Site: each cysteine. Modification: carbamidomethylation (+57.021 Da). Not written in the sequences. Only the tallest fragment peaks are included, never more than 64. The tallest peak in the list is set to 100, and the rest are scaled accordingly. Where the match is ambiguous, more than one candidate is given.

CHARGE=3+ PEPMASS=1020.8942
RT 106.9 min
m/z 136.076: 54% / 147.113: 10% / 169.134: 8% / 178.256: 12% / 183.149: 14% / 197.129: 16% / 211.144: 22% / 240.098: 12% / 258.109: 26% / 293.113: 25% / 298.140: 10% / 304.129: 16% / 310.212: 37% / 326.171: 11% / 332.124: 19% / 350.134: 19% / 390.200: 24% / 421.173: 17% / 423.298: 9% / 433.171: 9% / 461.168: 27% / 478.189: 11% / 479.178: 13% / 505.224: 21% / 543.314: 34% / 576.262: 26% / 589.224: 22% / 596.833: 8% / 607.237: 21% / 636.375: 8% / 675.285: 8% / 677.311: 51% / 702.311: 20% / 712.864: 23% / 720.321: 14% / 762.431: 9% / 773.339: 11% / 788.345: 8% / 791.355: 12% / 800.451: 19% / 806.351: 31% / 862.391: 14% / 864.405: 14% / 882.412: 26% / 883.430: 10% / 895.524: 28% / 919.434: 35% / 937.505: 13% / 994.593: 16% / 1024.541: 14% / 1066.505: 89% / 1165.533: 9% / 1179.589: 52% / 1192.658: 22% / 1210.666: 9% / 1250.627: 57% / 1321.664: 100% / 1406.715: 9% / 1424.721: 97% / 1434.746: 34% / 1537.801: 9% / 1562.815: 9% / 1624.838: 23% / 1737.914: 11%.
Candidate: LPVIGSSLGAVESIISLPATMSHGSLPGELK
Match confidence: firm, 99%
Modified residues: none
Elemental formula: C136H230N34O43S
Theoretical neutral mass: 3059.6577 Da
Explained intensity: 29%
Backbone bonds with an ion: 15 of 30
Order not shown by the fragments: L1-P2, G5-A10, E12-S13, P18-M21, G24-L26, P27-L30
Annotation:
y1 147.113
a2 183.149
b2 211.144
b3 310.212
b4 423.298
y5 543.314
b7-H2O 636.375
y14²⁺ 712.864
y8 800.451
b10 895.524
y9 937.505
b11 994.593
y10 1024.541
b13-H2O 1192.658
b13 1210.666
y14-H2O 1406.715
y14 1424.721
y15 1537.801
y16 1624.838
y17 1737.914

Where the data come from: Species of origin: Moorella thermoacetica ATCC 39073. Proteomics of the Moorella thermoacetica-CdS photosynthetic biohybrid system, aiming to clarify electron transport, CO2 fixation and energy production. Sample details: strain: ATCC 39073. Protease for the digest: trypsin. The instrument was Orbitrap Fusion Lumos, and the fragmentation method was HCD.